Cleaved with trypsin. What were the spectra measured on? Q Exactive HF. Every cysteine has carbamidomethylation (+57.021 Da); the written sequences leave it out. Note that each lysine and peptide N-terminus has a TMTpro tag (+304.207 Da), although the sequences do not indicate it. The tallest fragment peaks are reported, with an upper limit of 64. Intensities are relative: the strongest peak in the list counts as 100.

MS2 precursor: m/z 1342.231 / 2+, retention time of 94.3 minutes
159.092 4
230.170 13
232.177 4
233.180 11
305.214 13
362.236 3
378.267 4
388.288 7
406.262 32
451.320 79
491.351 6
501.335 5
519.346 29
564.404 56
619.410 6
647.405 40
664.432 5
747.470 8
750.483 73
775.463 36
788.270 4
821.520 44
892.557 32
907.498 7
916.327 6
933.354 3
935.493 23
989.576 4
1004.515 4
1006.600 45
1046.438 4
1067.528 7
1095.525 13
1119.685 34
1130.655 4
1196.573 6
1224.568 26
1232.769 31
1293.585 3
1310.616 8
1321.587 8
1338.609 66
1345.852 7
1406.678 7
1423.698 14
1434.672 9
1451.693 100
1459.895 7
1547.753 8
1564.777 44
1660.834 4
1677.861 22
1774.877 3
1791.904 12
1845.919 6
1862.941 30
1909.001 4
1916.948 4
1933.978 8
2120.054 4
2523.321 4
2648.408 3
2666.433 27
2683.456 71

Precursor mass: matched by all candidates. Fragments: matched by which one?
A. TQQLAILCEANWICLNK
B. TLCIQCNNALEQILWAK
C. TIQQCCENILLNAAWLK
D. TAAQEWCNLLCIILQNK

Answer: C
b and y ion matches: 4 for A, 5 for B, 26 for C and 2 for D.

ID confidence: 99%
Labelled peaks: 451.320 = y1; 564.404 = y2; 750.483 = y3; 821.520 = y4; 892.557 = y5; 1006.600 = y6; 1119.685 = y7; 1232.769 = y8; 1345.852 = y9; 1459.895 = y10; 1909.001 = y13; 406.262 = b1; 519.346 = b2; 647.405 = b3; 775.463 = b4; 935.493 = b5; 1095.525 = b6; 1224.568 = b7; 1338.609 = b8; 1451.693 = b9; 1564.777 = b10; 1677.861 = b11; 1791.904 = b12; 1862.941 = b13; 1933.978 = b14; 2120.054 = b15; 989.576 = y6-NH3; 501.335 = b2-H2O; 1321.587 = b8-NH3; 1434.672 = b9-NH3; 1547.753 = b10-NH3; 1660.834 = b11-NH3; 1774.877 = b12-NH3; 1845.919 = b13-NH3; 1916.948 = b14-NH3; 378.267 = a1; 491.351 = a2; 619.410 = a3; 747.470 = a4; 907.498 = a5; 1067.528 = a6; 1196.573 = a7; 1310.616 = a8; 1423.698 = a9; 2683.456 = p; 159.092 = imm(W); 305.214 = whole tag